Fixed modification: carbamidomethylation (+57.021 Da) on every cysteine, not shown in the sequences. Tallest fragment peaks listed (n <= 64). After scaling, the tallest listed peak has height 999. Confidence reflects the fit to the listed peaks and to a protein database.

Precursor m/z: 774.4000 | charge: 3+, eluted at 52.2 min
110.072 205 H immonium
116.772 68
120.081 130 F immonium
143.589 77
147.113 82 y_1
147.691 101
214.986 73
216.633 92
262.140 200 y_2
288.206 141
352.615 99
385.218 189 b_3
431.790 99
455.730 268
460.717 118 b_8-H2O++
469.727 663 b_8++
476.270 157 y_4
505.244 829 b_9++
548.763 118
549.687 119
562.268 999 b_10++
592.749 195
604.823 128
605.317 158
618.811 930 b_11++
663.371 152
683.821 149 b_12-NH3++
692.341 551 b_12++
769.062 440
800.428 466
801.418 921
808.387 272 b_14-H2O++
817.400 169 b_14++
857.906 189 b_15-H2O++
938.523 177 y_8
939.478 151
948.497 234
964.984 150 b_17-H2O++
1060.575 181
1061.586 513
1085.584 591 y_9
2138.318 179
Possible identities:
1. RIDQSNSHANIFYSVLTIDK: 0.99
Formula: C102H161N29O33
Calculated mass: 2320.1812 Da
Error: -1.3 ppm
Intensity explained: 58%
Cleavages seen: 10 of 19

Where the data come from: The sample was taken from Homo sapiens. Digestion enzyme: trypsin. Fragmentation type: HCD.